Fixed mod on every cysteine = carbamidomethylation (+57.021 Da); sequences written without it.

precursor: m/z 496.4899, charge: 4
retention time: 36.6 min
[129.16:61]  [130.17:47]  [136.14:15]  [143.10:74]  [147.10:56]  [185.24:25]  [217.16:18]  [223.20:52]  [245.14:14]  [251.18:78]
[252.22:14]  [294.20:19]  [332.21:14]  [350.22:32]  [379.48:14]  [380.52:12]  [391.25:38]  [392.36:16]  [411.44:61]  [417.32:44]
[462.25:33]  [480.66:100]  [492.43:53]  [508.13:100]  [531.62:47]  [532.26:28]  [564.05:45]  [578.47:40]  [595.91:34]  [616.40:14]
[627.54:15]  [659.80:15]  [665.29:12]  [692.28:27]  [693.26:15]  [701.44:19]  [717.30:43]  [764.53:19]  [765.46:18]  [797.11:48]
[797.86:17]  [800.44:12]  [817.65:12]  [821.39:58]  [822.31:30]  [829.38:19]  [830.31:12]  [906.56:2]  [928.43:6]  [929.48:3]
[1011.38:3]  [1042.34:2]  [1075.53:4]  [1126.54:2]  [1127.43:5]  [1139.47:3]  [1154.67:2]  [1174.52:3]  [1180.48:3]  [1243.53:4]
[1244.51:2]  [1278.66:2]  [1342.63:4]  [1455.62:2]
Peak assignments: 129.16 (y1-18), 147.10 (y1), 223.20 (a2), 251.18 (b2), 294.20 (y2), 332.21 (b3-18), 350.22 (b3), 391.25 (y3), 462.25 (y4), 508.13 (b13^3), 531.62 (b14^3), 564.05 (b15^3), 595.91 (y10^2), 616.40 (y16^3), 659.80 (y11^2), 665.29 (b6), 692.28 (y6), 693.26 (y6 13C), 717.30 (y12^2), 797.11 (b14^2), 817.65 (y14^2), 829.38 (y7), 830.31 (y7 13C), 928.43 (y8), 929.48 (y8 13C), 1075.53 (y9), 1126.54 (a10), 1154.67 (b10)
Suggested sequence: HLVSNNKDM[Oxidation]VHDDAPFK 99%
Theoretical neutral mass: 1981.9316 Da
Precursor error: -0.6 ppm
Bond coverage: 14 of 16
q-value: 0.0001
Residues the ladder does not order: S4-N5

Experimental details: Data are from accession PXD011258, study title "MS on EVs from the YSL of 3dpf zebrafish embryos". The material is from Danio rerio. Sample conditions: material: extracellular vesicles. Digestion of the proteins employed trypsin. Precursors were fragmented using HCD; instrument: LTQ Orbitrap. Fragment tolerance: 0.5 m/z.